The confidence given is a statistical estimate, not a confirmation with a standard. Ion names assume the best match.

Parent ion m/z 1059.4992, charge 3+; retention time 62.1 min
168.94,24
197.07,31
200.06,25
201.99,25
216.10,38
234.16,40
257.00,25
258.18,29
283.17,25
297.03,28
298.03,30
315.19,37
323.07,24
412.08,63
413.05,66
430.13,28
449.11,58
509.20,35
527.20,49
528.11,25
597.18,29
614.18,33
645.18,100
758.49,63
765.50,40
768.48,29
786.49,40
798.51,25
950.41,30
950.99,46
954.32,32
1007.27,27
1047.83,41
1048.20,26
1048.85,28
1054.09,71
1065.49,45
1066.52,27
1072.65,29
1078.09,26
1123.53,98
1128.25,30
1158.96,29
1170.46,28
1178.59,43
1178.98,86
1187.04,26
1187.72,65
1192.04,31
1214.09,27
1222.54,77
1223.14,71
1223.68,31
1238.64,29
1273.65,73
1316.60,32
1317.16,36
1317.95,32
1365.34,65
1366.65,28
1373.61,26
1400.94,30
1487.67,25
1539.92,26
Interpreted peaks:
* 234.16 = y2+
* 298.03 = b3-NH3+
* 315.19 = b3+
* 430.13 = b4+
* 449.11 = y4+
* 527.20 = b5-NH3+
* 614.18 = b6-NH3+
* 645.18 = y6+
* 758.49 = y7+
* 768.48 = b20+++
* 950.99 = y16++
* 1065.49 = y18++
* 1123.53 = y19++
* 1187.04 = y20++
* 1214.09 = y21-NH3++ or y21-H2O++
* 1222.54 = y21++
* 1316.60 = y23++
* 1373.61 = y24++
* 1400.94 = y12+
What it could be: {"QGEDNSTAQDTEELEKEIREDLPVNTSK as its M+1 isotope": "strong"}
Share of listed intensity explained: 34%
Backbone bonds with an ion: 14 of 27
Source protein: Protein LYRIC (MTDH, Q86UE4)
Position in protein: 452-479
Taxon: Homo sapiens
Observed mass: 3175.476 Da (M+1 peak)
Stretches of unproven order: Q1-E3, S6-T7, T11-E12, E13-K16, E17-E20, P23-V24, N25-T26, S27-K28

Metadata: Sample from Homo sapiens. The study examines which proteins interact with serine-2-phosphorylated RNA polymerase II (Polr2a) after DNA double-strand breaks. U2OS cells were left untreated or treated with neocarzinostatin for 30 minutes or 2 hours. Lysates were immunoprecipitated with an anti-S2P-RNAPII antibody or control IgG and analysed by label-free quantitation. The sample was digested using trypsin. The peptide ions were fragmented by HCD; the mass spectrometer was Orbitrap Fusion Lumos. Low-resolution MS/MS; allow 0.5 m/z on fragment masses.